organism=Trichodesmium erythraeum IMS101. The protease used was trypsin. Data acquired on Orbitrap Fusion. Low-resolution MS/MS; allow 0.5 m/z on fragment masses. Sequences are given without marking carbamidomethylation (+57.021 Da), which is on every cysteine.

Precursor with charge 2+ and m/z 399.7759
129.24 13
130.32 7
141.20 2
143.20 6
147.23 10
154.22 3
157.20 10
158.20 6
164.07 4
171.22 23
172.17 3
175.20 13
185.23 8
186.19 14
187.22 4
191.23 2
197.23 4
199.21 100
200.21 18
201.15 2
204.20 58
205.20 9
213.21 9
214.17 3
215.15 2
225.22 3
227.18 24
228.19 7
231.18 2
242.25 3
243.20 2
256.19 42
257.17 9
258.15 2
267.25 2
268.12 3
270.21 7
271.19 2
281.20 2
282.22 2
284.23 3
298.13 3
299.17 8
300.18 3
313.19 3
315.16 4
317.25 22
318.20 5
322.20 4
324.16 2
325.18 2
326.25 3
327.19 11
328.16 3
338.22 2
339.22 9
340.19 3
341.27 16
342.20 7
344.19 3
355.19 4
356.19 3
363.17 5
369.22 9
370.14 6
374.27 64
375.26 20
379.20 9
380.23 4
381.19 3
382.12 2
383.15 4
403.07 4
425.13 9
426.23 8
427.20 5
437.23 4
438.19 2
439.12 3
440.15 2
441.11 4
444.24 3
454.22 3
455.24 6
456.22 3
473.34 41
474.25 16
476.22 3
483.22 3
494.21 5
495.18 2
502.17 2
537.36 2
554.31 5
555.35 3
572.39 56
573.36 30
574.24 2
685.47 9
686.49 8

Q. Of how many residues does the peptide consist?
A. Number of residues: 8.

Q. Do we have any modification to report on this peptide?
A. None.

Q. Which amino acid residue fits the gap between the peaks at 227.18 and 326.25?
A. That is a gap of 99.07, so it matches valine (V) (residue mass 99.07).

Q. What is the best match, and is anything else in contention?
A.
1) IIVVGLGK (prob. 95%)

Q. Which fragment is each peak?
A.
147.23 y1
186.19 y2-H2O
199.21 a2
204.20 y2
227.18 b2
317.25 y3
326.25 b3
374.27 y4
375.26 y4 M+1
473.34 y5
474.25 y5 M+1
572.39 y6
685.47 y7

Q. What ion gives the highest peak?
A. The ion at m/z 199.21 is a2, corresponding to the first 2 residues (II), charge 1+, minus CO.

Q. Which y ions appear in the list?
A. y1, y2, y3, y4, y5, y6 and y7.

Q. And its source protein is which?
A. Probable cytosol aminopeptidase (pepA, Q11A96), residues 81 to 88 (not unique: other genes encoding it, 1).